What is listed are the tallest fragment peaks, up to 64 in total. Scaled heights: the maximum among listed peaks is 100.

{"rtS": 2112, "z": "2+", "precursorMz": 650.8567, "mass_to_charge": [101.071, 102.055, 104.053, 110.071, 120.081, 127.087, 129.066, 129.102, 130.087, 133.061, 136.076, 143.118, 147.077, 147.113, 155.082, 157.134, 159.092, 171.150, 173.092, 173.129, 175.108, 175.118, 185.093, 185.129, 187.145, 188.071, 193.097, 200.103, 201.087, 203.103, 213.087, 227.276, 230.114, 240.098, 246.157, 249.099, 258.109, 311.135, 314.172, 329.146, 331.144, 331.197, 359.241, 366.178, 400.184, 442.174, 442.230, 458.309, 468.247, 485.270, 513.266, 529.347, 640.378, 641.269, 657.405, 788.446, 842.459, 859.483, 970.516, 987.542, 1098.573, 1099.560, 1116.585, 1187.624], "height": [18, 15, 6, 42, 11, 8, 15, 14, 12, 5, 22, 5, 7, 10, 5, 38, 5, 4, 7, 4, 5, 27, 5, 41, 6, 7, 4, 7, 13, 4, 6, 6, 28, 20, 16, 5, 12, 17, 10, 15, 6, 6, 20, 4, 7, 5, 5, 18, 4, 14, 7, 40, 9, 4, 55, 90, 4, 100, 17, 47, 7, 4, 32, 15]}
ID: LAEQAMQAVIAR
How sure: 0.99
PTMs: none; Elemental formula: C55H97N17O17S; Monoisotopic mass: 1299.6969 Da; Cleavages seen: 11 of 11; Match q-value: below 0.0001; Residues the ladder does not order: none
Peak labels: 175.118: y1 | 246.157: y2 | 359.241: y3 | 458.309: y4 | 529.347: y5 | 657.405: y6 | 788.446: y7 | 859.483: y8 | 987.542: y9 | 1116.585: y10 | 1187.624: y11 | 185.129: b2 | 314.172: b3 | 442.230: b4 | 513.266: b5 | 640.378: y6-NH3 | 842.459: y8-NH3 | 970.516: y9-NH3 | 1098.573: y10-H2O | 1099.560: y10-NH3 | 157.134: a2 | 485.270: a5 | 173.092: AE-CO internal | 200.103: QA internal | 201.087: AE internal | 230.114: EQ-CO internal | 240.098: EQ-H2O internal | 258.109: EQ internal | 311.135: AEQ-H2O internal | 329.146: AEQ internal | 331.144: QAM internal | 400.184: AEQA internal | 101.071: imm Q | 102.055: imm E | 104.053: imm M

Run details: Protein cleavage by trypsin. Fragmentation = HCD.